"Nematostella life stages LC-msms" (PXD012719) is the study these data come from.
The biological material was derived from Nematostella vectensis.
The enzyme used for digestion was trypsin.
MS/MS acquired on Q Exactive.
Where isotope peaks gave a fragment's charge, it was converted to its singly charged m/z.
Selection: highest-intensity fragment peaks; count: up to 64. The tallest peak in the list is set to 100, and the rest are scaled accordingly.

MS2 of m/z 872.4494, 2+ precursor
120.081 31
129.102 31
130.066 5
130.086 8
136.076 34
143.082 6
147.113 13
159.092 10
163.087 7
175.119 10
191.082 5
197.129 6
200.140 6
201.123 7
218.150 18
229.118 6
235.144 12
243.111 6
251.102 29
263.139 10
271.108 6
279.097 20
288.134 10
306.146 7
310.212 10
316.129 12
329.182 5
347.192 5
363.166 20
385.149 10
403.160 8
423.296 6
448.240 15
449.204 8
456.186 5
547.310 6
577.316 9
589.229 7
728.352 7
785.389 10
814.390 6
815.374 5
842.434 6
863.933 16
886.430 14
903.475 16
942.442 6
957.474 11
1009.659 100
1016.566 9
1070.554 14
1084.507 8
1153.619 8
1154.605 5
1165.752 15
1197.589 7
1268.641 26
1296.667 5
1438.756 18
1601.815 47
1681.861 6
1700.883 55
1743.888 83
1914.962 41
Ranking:
* (carb)-VYGIDHIDQLVTEAK 85%
Calculated monoisotopic mass: 1742.8839 Da
Share of listed intensity explained: 47%
Bond coverage: 13 of 14
Organism: Nematostella vectensis
Stretches of unproven order: D8-Q9
Assigned peaks: 129.10 y(1)-H2O, 130.09 y(1)-NH3, 136.08 Y immonium, 143.08 b(1), 147.11 y(1), 200.14 y(2)-H2O, 201.12 y(2)-NH3, 218.15 y(2), 288.13 b(2)-H2O, 306.15 b(2), 329.18 y(3)-H2O, 347.19 y(3), 363.17 b(3), 448.24 y(4), 449.20 int(YGID), 547.31 y(5), 577.32 y(10)++, 863.93 p-NH3++, 903.48 y(8), 1016.57 y(9), 1084.51 b(9), 1153.62 y(10), 1197.59 b(10), 1268.64 y(11), 1296.67 b(11), 1438.76 y(13), 1601.82 y(14), 1743.89 p